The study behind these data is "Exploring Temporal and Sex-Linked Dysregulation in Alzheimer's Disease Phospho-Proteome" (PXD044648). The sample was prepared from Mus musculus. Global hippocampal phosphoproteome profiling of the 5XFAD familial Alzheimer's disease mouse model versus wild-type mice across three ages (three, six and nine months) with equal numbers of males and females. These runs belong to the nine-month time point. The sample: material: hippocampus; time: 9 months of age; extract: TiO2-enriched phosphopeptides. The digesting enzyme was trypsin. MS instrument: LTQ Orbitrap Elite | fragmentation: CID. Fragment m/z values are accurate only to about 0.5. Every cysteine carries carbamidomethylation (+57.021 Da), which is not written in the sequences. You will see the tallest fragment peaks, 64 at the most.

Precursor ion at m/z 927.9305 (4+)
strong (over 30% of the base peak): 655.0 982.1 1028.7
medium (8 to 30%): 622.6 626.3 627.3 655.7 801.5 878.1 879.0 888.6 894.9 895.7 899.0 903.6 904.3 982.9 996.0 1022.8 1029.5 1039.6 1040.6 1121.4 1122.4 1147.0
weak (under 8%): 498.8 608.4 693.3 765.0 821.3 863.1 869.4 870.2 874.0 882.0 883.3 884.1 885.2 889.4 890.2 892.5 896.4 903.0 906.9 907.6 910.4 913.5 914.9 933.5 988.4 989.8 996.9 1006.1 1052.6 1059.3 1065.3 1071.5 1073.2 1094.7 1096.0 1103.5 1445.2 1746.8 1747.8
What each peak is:
ion	m/z
y9²⁺	498.8
y14²⁺	801.5
y17²⁺	982.1
y17³⁺	655.0
y18²⁺	1039.6
y20²⁺	1147.0
y28³⁺	1028.7
b7	626.3
b10	907.6
b18	1746.8
b18²⁺	874.0
y17-H3PO4³⁺	622.6
b7-H2O	608.4
b19-H2O²⁺	913.5
precursor-H3PO4⁴⁺	903.6
b7 M+1	627.3
b18 M+1	1747.8
Possible sequences: {"VGLDLGAPPSGTTSYSQDPPS[+79.9663]PS[+79.9663]PEDERLPLALGK": "90%"}
Chemical formula: C155H248N40O61P2 | Precursor error: -2.2 ppm | Explained intensity: 51% | Cleavages seen: 7 of 34 | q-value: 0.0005 | Precursor neutral mass: 3707.693 Da | Order not fixed by the main ion series: V1-A7, P8-S10, G11-Y15, S16-Q17, P19-S21, P22-D26, E27-K35